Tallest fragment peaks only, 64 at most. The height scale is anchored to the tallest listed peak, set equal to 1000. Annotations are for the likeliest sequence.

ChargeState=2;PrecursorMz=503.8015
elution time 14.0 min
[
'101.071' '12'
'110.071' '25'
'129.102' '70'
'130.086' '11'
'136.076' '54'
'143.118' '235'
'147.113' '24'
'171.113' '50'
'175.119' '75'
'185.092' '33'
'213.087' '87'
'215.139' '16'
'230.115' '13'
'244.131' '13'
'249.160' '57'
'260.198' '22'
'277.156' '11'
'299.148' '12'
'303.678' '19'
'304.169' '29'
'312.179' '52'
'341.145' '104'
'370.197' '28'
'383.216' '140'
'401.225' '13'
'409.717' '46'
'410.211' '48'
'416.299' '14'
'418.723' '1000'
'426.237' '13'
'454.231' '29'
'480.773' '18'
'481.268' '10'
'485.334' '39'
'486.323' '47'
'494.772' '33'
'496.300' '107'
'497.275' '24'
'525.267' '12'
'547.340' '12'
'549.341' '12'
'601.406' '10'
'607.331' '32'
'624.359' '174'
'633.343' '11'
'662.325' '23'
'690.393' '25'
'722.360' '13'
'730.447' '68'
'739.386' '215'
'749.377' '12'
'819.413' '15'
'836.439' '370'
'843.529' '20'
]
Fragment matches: 147.113 [y1 +K], 260.198 [y2 +I], 601.406 [y5 +NVK], 730.447 [y6 +E], 843.529 [y7 +I], 277.156 [b2 +YI], 129.102 [y1-H2O], 130.086 [y1-NH3], 249.160 [a2], 136.076 [immonium Y]
Ranking:
1. YIENVKIK	90%
Theoretical neutral mass: 1005.5859 Da
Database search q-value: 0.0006
Taxon: Methanococcus maripaludis

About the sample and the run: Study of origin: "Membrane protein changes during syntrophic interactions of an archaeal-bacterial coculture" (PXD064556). Species listed for the study: Nitratidesulfovibrio vulgaris str. Hildenborough and Methanococcus maripaludis S2. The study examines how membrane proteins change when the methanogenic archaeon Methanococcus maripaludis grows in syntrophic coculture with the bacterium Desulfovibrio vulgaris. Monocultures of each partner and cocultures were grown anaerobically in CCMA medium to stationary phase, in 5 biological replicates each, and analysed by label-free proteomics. Conditions of this sample: treatment: monoculture; material: whole cells; medium: CCMA medium, anaerobic, 37 °C; time: stationary phase. Digested with trypsin. Tandem mass spectra were obtained on Orbitrap Exploris 480 by means of HCD fragmentation.